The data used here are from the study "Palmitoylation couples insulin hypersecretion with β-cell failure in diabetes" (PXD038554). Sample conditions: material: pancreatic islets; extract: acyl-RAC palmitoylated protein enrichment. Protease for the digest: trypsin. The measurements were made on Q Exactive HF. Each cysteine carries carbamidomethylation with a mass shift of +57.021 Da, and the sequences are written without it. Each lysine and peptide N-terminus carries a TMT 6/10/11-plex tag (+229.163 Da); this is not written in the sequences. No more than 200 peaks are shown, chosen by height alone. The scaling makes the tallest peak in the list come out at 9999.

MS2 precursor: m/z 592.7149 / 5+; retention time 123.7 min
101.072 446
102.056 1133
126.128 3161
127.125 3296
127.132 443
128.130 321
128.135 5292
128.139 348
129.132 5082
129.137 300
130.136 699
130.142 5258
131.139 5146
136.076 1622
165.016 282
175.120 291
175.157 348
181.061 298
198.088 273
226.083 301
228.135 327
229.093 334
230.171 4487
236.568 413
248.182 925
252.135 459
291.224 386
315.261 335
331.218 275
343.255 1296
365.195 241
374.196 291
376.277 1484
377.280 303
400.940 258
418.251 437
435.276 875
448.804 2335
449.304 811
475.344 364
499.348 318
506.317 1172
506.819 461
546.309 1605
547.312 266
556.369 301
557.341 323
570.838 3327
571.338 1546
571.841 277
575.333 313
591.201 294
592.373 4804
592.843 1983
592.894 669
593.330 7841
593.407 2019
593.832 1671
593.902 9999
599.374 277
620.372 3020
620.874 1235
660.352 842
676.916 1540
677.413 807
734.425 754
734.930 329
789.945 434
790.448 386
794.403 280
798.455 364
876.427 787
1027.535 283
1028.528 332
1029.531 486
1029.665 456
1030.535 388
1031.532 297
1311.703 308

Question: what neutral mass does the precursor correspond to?
Computed: 2958.538 Da. Method: (m/z − 1.00728) × 5.

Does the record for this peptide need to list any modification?
Yes; oxidation on M10.

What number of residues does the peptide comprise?
It contains 19 residues.

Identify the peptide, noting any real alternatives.
TSQNSELNNM[Oxidation]QDLVEDYKK (near certain)

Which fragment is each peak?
[(101.07, "imm. Q"), (102.06, "imm. E"), (126.13, "tag reporter"), (127.13, "tag reporter"), (127.13, "tag reporter"), (128.13, "tag reporter"), (128.14, "tag reporter"), (128.14, "tag reporter"), (129.13, "tag reporter"), (129.14, "tag reporter"), (130.14, "tag reporter"), (130.14, "tag reporter"), (131.14, "tag reporter"), (136.08, "imm. Y"), (228.14, "int LN"), (229.09, "int NN"), (230.17, "cleaved tag"), (331.22, "b1"), (376.28, "y1"), (377.28, "y1 iso1"), (418.25, "b2"), (448.80, "y3(2+)"), (449.30, "y3(2+) iso1"), (506.32, "y4(2+)"), (506.82, "y4(2+) iso1"), (546.31, "b3"), (547.31, "b3 iso1"), (570.84, "y5(2+)"), (571.34, "y5(2+) iso1"), (571.84, "y5(2+) iso2"), (620.37, "y6(2+)"), (620.87, "y6(2+) iso1"), (660.35, "b4"), (676.92, "y7(2+)"), (677.41, "y7(2+) iso1"), (734.43, "y8(2+)"), (734.93, "y8(2+) iso1"), (789.95, "y9-NH3(2+)"), (790.45, "y9-NH3(2+) iso1"), (798.46, "y9(2+)"), (876.43, "b6")]

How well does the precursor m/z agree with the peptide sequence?
+5.7 ppm, based on a calculated m/z of 592.7115.